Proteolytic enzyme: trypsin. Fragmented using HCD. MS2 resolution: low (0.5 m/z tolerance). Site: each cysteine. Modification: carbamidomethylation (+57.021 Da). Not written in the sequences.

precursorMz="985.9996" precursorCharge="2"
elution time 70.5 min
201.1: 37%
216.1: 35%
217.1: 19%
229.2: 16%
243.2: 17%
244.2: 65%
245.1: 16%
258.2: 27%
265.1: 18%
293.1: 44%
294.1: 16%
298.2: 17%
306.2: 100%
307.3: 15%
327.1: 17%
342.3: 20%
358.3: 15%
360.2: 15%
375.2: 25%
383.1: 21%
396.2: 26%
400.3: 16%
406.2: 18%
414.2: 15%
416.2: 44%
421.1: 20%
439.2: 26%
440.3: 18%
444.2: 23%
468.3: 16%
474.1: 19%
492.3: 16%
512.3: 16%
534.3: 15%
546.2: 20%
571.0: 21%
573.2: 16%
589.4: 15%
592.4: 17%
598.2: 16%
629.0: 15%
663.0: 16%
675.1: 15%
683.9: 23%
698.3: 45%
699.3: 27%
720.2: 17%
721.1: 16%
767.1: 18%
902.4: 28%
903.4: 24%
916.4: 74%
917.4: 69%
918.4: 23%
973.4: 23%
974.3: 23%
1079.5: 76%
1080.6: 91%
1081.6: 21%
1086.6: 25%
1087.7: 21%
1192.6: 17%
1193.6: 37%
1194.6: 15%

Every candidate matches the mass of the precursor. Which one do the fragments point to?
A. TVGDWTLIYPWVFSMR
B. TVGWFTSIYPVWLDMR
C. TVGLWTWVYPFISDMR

B
Count of matched b and y ions: 3 for A, 10 for B and 4 for C.

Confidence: secure, 99%
Explained peaks:
306.2	y2
1079.5	y8
916.4	y7
416.2	a4
201.1	b2
258.2	b3
444.2	b4
421.1	y3
720.2	y5
1192.6	y9
573.2	b5-H2O
534.3	y4